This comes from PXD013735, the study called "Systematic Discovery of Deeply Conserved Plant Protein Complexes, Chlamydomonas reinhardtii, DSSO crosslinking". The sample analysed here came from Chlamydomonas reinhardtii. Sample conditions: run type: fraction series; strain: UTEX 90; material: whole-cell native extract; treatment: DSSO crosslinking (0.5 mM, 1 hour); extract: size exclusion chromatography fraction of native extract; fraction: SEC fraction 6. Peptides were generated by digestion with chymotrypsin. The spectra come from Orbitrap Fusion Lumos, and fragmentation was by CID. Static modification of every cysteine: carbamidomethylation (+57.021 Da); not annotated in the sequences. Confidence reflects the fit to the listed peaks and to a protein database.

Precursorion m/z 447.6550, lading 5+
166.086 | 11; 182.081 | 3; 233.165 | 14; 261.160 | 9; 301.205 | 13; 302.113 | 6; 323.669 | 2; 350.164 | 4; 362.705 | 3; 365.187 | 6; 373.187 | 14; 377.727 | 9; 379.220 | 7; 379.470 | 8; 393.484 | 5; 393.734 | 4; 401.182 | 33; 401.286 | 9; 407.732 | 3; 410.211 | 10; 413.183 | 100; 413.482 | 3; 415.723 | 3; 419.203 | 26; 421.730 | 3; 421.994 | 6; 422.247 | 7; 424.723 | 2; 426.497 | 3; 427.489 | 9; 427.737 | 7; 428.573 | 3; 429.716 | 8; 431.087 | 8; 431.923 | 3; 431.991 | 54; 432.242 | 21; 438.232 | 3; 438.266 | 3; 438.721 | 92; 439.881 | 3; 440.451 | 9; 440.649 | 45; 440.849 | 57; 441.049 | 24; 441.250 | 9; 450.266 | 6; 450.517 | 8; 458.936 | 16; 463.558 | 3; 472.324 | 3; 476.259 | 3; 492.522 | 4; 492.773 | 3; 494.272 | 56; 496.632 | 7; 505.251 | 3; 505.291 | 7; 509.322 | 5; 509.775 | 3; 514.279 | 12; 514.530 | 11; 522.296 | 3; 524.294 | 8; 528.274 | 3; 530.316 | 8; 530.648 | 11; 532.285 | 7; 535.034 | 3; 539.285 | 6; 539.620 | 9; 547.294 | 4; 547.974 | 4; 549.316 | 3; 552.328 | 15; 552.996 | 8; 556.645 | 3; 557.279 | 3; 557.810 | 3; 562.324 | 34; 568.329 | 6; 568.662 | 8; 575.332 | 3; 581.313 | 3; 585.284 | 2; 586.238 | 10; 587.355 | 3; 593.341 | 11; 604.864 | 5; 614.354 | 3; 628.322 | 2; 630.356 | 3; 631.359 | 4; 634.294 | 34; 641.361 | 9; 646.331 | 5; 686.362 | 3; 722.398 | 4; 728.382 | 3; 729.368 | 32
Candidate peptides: {"RFDLNTLASTKEKEAKKAAL": "more likely than not, 70%"}
Matched peaks: y6 2+ (301.205), y13 3+ (458.936), y14 3+ (496.632), y15 3+ (530.316), y16 3+ (568.329), b3 (419.203), b4 (532.285), b5 (646.331), b5 2+ (323.669), b4-H2O (514.279), b5-H2O (628.322), b6-H2O (729.368), b6-H2O 2+ (365.187), b7-H2O 2+ (421.730), y15 3+ 13C (530.648), y16 3+ 13C (568.662)